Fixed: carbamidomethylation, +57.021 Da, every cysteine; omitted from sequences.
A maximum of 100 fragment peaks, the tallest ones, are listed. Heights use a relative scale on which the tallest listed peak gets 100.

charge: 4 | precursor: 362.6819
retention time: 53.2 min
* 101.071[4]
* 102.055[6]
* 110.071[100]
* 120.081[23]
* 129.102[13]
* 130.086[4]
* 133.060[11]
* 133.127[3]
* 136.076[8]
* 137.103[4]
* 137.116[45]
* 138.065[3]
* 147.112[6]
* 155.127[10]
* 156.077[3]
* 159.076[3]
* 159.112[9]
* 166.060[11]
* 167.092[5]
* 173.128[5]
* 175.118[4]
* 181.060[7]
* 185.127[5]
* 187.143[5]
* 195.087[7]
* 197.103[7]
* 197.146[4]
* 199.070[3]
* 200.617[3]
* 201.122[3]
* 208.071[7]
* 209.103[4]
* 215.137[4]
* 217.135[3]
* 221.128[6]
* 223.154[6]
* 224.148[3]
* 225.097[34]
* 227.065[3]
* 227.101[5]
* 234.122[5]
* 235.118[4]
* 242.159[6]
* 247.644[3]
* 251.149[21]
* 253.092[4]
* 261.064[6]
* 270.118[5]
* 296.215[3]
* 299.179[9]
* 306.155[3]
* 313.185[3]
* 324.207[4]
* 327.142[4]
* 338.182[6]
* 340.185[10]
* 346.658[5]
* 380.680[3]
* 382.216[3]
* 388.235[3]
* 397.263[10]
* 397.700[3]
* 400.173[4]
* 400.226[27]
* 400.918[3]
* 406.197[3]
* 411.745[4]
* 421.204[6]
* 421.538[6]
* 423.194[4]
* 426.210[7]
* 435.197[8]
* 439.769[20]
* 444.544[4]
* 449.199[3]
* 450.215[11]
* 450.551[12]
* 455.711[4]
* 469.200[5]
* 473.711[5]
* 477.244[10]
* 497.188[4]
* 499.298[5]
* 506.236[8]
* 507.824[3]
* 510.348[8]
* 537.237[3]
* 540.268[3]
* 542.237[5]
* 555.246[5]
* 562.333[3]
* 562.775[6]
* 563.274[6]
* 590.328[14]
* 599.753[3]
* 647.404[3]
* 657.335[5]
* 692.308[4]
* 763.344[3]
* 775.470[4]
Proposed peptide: VSHITFAHEVGHN [very high]
Modifications: none
Calculated mass: 1446.7004 Da
Mass error: -1.3 ppm
Protein match: Disintegrin and metalloproteinase domain-containing protein 10 (ADAM10, O14672)
Precursor neutral mass: 1446.698 Da
Residues whose order the peaks leave open: none
Assigned peaks: {"E immonium": 102.055, "H immonium": 110.071, "F immonium": 120.081, "y(1)": 133.060, "a(2)": 159.112, "y(2)-NH3": 253.092, "y(2)": 270.118, "b(3)-H2O": 306.155, "y(3)": 327.142, "internal SHI": 338.182, "y(6)²⁺": 346.658, "y(11)³⁺": 421.204, "y(11)³⁺+i": 421.538, "internal HEVG": 423.194, "y(4)": 426.210, "y(12)³⁺": 450.215, "y(12)³⁺+i": 450.551, "y(8)²⁺": 455.711, "y(9)²⁺": 506.236, "y(5)-H2O": 537.237, "y(5)": 555.246, "y(10)²⁺": 562.775, "y(10)²⁺+i": 563.274, "y(6)": 692.308, "y(7)": 763.344}

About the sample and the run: Species sampled: Homo sapiens. Sample details: material: cultured cells; method: SILAC triplex (light, medium, heavy), Q Exactive HCD DDA; mixed cell types: embryonic stem cells, embryonic stem cell-derived MSC, bone marrow-derived MSC; extract: chromatin-bound protein fraction; fraction: 8. Spectra were acquired by HCD fragmentation.